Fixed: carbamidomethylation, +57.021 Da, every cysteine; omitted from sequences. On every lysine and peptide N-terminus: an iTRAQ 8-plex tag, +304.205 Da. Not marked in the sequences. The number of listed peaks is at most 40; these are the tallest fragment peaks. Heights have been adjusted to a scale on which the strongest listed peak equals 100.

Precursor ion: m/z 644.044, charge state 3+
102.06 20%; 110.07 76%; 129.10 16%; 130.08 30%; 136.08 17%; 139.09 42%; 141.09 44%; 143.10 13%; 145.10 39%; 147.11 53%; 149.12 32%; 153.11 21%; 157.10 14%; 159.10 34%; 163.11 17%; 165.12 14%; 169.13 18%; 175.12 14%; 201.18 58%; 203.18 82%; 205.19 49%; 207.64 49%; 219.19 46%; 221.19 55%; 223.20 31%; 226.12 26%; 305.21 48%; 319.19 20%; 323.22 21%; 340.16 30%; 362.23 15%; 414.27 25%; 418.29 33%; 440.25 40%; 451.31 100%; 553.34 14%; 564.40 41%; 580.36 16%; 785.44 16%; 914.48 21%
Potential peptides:
  H(ox)LVDEPQNLIK	0.30
  HLVDEP(ox)QNLIK	0.05
  anything else	0.65
The fragments leave the site open.
Peaks accounted for for the leading candidate: 451.31 y1, 564.40 y2, 785.44 b4, 914.48 b5, 553.34 b2-H2O, 102.06 imm E, 110.07 imm H

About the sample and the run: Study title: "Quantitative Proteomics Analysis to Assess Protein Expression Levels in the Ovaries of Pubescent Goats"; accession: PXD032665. In terms of species, the sample is from Capra hircus. Conditions of this sample: strain: Anhui white goat; material: ovary; itraq mix: prepubertal and pubertal ovaries. The peptides result from digestion with trypsin. Instrument: Q Exactive HF.